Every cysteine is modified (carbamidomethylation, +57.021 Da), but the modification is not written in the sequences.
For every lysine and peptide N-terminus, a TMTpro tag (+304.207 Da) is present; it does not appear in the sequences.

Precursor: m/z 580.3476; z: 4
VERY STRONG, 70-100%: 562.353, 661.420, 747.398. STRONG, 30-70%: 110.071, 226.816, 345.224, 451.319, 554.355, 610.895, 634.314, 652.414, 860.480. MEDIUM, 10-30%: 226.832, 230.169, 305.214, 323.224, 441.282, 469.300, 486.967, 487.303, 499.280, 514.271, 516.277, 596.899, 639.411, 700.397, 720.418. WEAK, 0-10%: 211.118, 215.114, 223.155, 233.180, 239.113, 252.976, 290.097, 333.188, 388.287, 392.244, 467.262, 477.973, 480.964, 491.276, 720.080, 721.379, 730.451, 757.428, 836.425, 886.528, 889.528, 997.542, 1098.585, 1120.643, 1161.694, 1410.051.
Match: AKELGITHIISSDLGR [0.99]
Modified residues: only the fixed ones
Molecular formula: C90[13C]14H178N24[15N]4O30
Calculated monoisotopic mass: 2317.3615 Da
Matched intensity: 68%
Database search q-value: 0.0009
Precursor neutral mass: 2317.361 Da
Order not shown by the fragments: A1-E3, L4-G5, S11-D13, L14-R16
Fragment matches:
  110.071 H immonium
  211.118 TH-CO internal
  215.114 y2-NH3+
  239.113 TH internal
  290.097 SSD internal
  305.214 cleaved tag
  333.188 y9+++
  345.224 y3+
  469.300 b3++
  486.967 b8+++
  487.303 b8+++ isotope
  499.280 y9++
  554.355 b5++
  562.353 b10+++
  610.895 b6++
  634.314 y6+
  652.414 b7-H2O++
  661.420 b7++
  747.398 y7+
  860.480 y8+
  997.542 y9+
  1098.585 y10+

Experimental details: The sample was digested using trypsin. Run on Orbitrap Fusion Lumos.